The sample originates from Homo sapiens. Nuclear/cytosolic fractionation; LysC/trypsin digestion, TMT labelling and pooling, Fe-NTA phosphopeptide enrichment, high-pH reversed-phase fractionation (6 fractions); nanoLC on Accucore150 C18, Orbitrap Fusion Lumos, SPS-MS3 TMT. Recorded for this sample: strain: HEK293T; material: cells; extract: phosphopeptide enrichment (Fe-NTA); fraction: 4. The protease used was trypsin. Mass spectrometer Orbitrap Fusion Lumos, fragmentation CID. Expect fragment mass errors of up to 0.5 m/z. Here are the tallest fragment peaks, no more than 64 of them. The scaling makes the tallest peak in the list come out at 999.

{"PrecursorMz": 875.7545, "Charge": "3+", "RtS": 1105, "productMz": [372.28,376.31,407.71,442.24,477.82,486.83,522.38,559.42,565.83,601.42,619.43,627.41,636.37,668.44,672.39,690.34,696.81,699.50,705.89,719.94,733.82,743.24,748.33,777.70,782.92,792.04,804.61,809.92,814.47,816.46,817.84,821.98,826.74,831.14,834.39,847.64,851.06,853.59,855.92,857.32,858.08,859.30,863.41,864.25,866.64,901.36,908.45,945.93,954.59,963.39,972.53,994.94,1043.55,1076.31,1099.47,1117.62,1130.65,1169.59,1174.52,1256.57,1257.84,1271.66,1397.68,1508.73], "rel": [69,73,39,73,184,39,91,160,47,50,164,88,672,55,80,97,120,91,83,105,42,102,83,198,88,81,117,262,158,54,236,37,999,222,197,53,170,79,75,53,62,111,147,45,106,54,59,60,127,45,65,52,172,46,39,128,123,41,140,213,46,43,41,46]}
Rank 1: [TMT6plex]-AAASAAAASAASGS[Phospho]PGPGEGSAGGEK[TMT6plex]
Confidence: 0.99
Modifications: a TMT 6/10/11-plex tag on the N-terminus, phosphorylation on S14 and a TMT 6/10/11-plex tag on K26
Formula: C99[13C]8H176N29[15N]2O43P
Mass error: -2.6 ppm
Explained intensity: 49%
From protein: Transcription intermediary factor 1-beta (TRIM28, Q13263)
Location: 6-31
Observed mass: 2624.242 Da
Ion assignments: 376.31 (y1 +K[TMT6plex]) | 619.43 (y4 +GGE) | 690.34 (y5 +A) | 834.39 (y7 +GS) | 963.39 (y8 +E) | 1117.62 (y10 +PG) | 559.42 (y10(2+)) | 1174.52 (y11 +G) | 1271.66 (y12 +P) | 636.37 (y12(2+)) | 719.94 (y13(2+) +S[Phospho]) | 748.33 (y14(2+) +G) | 792.04 (y15(2+) +S) | 372.28 (b2 +[TMT6plex]-AA) | 672.39 (b6) | 814.47 (b8 +AA) | 901.36 (b9 +S) | 972.53 (b10 +A) | 1043.55 (b11 +A) | 1130.65 (b12 +S) | 1508.73 (b16) | 816.46 (y7-H2O) | 1099.47 (y10-H2O) | 1397.68 (y14-H3PO4) | 699.50 (y14-H3PO4(2+)) | 857.32 (y18-H3PO4(2+)) | 954.59 (b10-H2O) | 1169.59 (b13-H2O) | 1256.57 (b14-H3PO4) | 705.89 (b16-H3PO4(2+)) | 847.64 (b19-H3PO4(2+)) | 994.94 (b22-H2O(2+)) | 743.24 (b7 or y15-H3PO4(2+)) | 782.92 (b18-H3PO4(2+) or y15-H2O(2+))